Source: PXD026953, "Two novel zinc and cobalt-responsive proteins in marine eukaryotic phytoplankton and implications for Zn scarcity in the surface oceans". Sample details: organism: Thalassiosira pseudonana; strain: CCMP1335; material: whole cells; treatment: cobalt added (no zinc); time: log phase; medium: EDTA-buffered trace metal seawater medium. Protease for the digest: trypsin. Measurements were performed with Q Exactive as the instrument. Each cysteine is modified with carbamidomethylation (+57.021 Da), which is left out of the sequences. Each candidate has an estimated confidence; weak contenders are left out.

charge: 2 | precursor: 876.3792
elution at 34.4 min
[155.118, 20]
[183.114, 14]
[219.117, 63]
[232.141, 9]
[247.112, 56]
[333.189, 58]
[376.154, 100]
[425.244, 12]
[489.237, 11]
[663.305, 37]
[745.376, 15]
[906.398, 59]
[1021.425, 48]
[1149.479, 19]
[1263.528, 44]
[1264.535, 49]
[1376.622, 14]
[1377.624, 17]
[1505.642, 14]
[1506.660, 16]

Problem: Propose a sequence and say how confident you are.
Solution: M[+15.9949]VELNQDGGEGSADTGR
P(correct): 99%

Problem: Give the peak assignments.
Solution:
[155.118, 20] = n/a
[183.114, 14] = b_2-CH4SO
[219.117, 63] = a_2
[232.141, 9] = y_2
[247.112, 56] = b_2
[333.189, 58] = y_3
[376.154, 100] = b_3
[425.244, 12] = b_4-CH4SO
[489.237, 11] = b_4
[663.305, 37] = y_7
[745.376, 15] = n/a
[906.398, 59] = y_10
[1021.425, 48] = y_11
[1149.479, 19] = y_12
[1263.528, 44] = y_13
[1264.535, 49] = y_13 isotope
[1376.622, 14] = y_14
[1377.624, 17] = y_14 isotope
[1505.642, 14] = y_15
[1506.660, 16] = n/a